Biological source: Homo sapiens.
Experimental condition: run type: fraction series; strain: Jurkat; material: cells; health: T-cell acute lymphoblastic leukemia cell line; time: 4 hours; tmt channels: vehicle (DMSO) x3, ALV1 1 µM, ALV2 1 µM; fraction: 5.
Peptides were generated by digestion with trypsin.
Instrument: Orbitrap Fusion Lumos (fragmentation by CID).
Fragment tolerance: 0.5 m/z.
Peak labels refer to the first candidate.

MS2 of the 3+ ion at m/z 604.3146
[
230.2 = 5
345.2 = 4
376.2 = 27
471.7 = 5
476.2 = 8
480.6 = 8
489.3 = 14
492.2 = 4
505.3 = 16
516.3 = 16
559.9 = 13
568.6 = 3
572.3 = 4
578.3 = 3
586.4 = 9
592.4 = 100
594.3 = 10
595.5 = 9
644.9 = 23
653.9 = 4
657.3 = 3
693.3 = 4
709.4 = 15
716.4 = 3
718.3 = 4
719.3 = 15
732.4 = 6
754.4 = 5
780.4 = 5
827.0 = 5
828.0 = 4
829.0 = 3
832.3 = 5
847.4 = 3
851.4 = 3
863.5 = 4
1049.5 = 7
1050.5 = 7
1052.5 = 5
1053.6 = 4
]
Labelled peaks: y1 +K(+229.16) 376.2; y2 +E 505.3; y4 +ST 693.3; y5 +S 780.4; y6 +A 851.4; y11++ 719.3; b6 847.4; b7++ +L 480.6; b8++ +A 516.3; b9++ +S 559.9; b11++ +ST 653.9; b7-H2O++ 471.7; b10-H2O++ 594.3; b11-H2O++ 644.9; b12-H2O++ 709.4
Best match: (+229.16)-GSPC(+57.02)DTLASSTEK(+229.16)
Confidence in the match: 0.99
PTMs: a TMT 6/10/11-plex tag on the N-terminus, carbamidomethylation on C4 and a TMT 6/10/11-plex tag on K13
Chemical formula: C69[13C]8H129N17[15N]2O28S
Monoisotopic mass: 1809.9184 Da
Error: +2.0 ppm
Bonds covered: 7 of 12
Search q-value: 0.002
Source protein: Nuclear receptor coactivator 1 (NCOA1, Q15788)
Residues: 21-33
Observed mass: 1809.922 Da
Order taken from the database: G1-S2, P3-T6, S10-T11